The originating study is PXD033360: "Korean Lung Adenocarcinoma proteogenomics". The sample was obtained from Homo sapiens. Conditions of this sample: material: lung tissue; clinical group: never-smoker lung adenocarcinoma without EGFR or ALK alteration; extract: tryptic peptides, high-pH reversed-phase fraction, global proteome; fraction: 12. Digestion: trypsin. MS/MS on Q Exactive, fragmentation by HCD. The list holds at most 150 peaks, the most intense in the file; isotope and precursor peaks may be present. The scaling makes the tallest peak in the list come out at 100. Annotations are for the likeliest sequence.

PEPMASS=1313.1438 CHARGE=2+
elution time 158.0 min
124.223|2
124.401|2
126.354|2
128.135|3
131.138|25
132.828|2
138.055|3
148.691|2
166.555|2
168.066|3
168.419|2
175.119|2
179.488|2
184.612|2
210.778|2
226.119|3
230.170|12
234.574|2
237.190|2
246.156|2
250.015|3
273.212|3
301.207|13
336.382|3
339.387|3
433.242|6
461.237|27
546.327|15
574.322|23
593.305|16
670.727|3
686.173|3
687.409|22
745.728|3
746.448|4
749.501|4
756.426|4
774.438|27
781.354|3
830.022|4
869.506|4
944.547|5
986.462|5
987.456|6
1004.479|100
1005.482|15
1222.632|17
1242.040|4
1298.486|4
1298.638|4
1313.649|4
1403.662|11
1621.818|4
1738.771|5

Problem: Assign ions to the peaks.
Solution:
- 175.119: y1
- 246.156: y2
- 593.305: y5
- 1004.479: y9
- 1403.662: y13
- 1738.771: y16
- 301.207: b1
- 461.237: b2
- 574.322: b3
- 687.409: b4
- 774.438: b5
- 944.547: b7
- 1222.632: b9
- 1621.818: b13
- 986.462: y9-H2O
- 987.456: y9-NH3
- 756.426: b5-H2O
- 869.506: b6-H2O
- 273.212: a1
- 433.242: a2
- 546.327: a3
- 746.448: a5
- 226.119: internal-PQ
- 230.170: whole tag
- 128.135: reporter
- 131.138: reporter
- 1005.482: y9 iso1

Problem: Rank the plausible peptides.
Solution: (+229.16)-AC(+57.02)LISLGYDIGNDPQGEAEFAR 0.99

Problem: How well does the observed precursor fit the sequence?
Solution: Compared with the calculated m/z (1313.1445), the error amounts to -0.5 ppm.

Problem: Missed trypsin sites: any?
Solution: Missed cleavages: none.

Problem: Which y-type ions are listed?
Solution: y1, y2, y5, y9, y13 and y16.